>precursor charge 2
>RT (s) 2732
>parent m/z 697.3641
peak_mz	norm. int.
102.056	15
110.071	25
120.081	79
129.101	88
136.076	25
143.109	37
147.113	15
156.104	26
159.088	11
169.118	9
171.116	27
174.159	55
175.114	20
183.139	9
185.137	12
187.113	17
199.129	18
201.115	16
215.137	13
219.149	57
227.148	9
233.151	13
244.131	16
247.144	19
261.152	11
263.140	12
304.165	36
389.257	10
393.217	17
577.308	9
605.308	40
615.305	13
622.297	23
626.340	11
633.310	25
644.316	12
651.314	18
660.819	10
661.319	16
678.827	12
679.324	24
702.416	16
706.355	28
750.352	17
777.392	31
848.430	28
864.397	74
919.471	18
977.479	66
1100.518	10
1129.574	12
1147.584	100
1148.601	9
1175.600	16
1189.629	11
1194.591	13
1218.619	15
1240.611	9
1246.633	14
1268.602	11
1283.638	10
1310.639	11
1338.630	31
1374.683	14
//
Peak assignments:
622.30  y(5)
750.35  y(6)
864.40  y(7)
977.48  y(8)
1147.58  y(10)
247.14  b(2)
304.17  b(3)
1129.57  y(10)-H2O
219.15  a(2)
120.08  imm F
Candidate: FVGLLNQNDFAR (near certain, 99%)
PTMs: none; Mass error: -1.0 ppm; Matched intensity: 32%; Bond coverage: 6 of 11; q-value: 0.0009; Measured neutral mass: 1392.714 Da; Residues whose order the peaks leave open: F1-V2, N8-R12

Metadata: Proteins were proteolysed with trypsin.